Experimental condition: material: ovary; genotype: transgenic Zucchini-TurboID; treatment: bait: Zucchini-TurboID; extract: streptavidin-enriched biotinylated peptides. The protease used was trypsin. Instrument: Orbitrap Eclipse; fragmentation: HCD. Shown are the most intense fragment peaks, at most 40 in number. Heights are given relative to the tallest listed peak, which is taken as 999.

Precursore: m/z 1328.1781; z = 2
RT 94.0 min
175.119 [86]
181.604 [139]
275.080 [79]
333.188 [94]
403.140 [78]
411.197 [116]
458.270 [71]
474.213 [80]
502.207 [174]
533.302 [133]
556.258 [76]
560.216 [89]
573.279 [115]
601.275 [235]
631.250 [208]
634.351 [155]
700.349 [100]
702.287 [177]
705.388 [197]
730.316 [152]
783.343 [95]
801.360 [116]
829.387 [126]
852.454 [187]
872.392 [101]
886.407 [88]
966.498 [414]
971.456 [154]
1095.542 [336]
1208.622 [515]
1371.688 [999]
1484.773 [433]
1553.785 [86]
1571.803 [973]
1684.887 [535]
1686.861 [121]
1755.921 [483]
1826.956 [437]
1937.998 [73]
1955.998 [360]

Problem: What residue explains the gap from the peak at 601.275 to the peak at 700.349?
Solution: Taking the difference yields 99.074, in agreement with valine (V), residue mass 99.068.

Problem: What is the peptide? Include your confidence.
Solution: VVAGGGC[+57.0215]VEAALSIYLENFATSLASR - almost certain

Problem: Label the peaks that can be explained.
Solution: y1 (175.12), GGC[+57.0215] internal (275.08), y3 (333.19), y5 (533.30), a7 (573.28), b7 (601.28), y6 (634.35), b8 (700.35), y7 (705.39), b9 (829.39), y8 (852.45), y9 (966.50), b11 (971.46), y10 (1095.54), y11 (1208.62), y12 (1371.69), y13 (1484.77), y14-18 (1553.79), y14 (1571.80), y15 (1684.89), y16 (1755.92), y17 (1826.96), y18-18 (1938.00), y18 (1956.00)

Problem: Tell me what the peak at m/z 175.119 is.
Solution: Ion y1 is the peak at m/z 175.119: the last residue (R), charge 1+.